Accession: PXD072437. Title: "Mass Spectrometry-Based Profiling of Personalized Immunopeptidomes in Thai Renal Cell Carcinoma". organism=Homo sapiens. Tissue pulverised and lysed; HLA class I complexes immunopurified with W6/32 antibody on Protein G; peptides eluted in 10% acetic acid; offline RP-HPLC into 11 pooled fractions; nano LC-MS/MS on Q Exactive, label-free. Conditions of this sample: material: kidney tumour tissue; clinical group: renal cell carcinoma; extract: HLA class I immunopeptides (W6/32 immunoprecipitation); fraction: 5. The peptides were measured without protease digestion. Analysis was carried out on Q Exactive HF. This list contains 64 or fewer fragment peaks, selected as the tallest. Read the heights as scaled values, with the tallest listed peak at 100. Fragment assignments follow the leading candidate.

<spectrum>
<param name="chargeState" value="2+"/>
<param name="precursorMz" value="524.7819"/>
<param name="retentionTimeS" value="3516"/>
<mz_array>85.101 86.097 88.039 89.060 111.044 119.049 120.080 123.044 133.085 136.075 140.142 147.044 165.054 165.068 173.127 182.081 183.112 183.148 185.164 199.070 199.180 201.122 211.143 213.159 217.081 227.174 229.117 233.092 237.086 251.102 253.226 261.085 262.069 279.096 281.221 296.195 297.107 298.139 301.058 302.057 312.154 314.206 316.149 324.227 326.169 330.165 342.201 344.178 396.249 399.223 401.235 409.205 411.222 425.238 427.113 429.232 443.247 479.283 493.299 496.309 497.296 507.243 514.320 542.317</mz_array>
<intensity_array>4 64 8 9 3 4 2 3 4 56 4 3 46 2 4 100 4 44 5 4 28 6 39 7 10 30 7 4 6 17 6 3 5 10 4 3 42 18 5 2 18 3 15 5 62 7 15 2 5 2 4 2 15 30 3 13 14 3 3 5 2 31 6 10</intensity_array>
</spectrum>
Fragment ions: 182.081 is y1 +Y; 297.107 is y2 +D; 507.243 is y4 +PL; 227.174 is b2 +LL; 342.201 is b3 +D; 443.247 is b4 +T; 542.317 is b5 +V; 279.096 is y2-H2O; 425.238 is b4-H2O; 199.180 is a2; 314.206 is a3; 514.320 is a5; 173.127 is internal-TV-CO; 183.112 is internal-TV-H2O; 183.148 is internal-PL-CO; 199.070 is internal-DT-H2O; 201.122 is internal-TV; 211.143 is internal-PL; 217.081 is internal-DT; 229.117 is internal-LD; 298.139 is internal-DTV-H2O; 312.154 is internal-LDT-H2O; 316.149 is internal-DTV; 326.169 is internal-PLD; 330.165 is internal-LDT; 429.232 is internal-LDTV; 86.097 is imm L/I; 88.039 is imm D; 136.075 is imm Y
Putative peptide: LLDTVPLDY [0.99]
Modifications: none
Formula: C49H77N9O16
Bond coverage: 6 of 8
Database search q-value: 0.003
Protein match: V-set and immunoglobulin domain-containing protein 4 (VSIG4, Q9Y279)
Position in protein: 380-388
Stretches of unproven order: P6-L7